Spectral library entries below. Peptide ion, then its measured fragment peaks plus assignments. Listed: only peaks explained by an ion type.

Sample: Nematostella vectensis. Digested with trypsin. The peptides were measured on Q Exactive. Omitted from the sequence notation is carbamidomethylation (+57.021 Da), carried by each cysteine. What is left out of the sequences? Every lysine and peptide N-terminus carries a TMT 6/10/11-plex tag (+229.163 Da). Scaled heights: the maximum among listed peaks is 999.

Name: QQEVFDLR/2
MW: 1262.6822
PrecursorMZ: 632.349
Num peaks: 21
101.071 28 Q immonium
112.087 23 R-NH3 immonium
120.081 69 F immonium
158.092 60 y1-NH3
175.118 253 y1
230.169 148 intact tag
263.102 18 int(FD)
271.175 79 y2-NH3
288.202 999 y2
330.232 45 a1
358.227 115 b1
486.285 64 b2
587.332 38 a3
615.328 165 b3
649.363 27 y5
686.400 29 a4
714.395 113 b4
861.463 57 b5
906.465 28 y7
959.464 25 b6-NH3
976.489 377 b6
Est. probability: 0.99

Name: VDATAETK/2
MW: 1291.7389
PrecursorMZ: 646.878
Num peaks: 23
230.170 999 intact tag
301.243 262 a1
329.238 272 b1
376.275 235 y1
444.264 742 b2
477.322 338 y2
487.306 38 a3
515.301 170 b3
588.354 72 y3-H2O
606.365 163 y3
616.349 200 b4
637.870 172 parent-H2O++
659.389 45 y4-H2O
669.376 32 b5-H2O
677.401 193 y4
687.385 148 b5
778.448 171 y5
788.433 48 a6
816.428 285 b6
831.476 24 y6-H2O
849.485 395 y6
917.475 79 b7
964.512 353 y7
Est. probability: 0.99

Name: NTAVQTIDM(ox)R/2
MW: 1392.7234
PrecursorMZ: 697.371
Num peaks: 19
112.087 44 R-NH3 immonium
158.092 77 y1-NH3
175.118 214 y1
230.170 327 intact tag
258.155 999 y2-CH4SO
316.217 52 a1
322.153 246 y2
344.212 139 b1
445.261 83 b2
516.297 192 b3
587.369 51 a4
615.365 208 b4
743.423 153 b5
826.461 49 b6-H2O
844.469 123 b6
885.471 44 y8-CH4SO
957.554 50 b7
986.521 60 y9-CH4SO
1072.580 418 b8
Est. probability: 0.99

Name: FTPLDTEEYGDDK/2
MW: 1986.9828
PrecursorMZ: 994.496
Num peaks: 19
230.169 999 intact tag
326.169 51 int(PLD)
349.242 192 a1
376.274 561 y1
377.237 447 b1
450.289 148 a2
478.284 400 b2
491.300 293 y2
606.327 35 y3
663.347 114 y4
688.419 40 b4
803.446 227 b5
826.410 109 y5
955.452 61 y6
985.990 89 parent-NH3++
1162.577 36 b8
1185.543 124 y8
1300.568 35 y9
1510.705 67 y11
Est. probability: 0.99

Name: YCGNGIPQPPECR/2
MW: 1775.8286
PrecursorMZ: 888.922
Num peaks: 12
175.118 323 y1
230.170 999 intact tag
335.149 320 y2
365.237 117 a1
393.232 152 b1
641.269 161 y5-NH3
658.296 275 y5
781.348 275 b5
866.442 221 a6
883.406 308 y7
894.431 344 b6
1119.540 96 b8
Est. probability: 0.99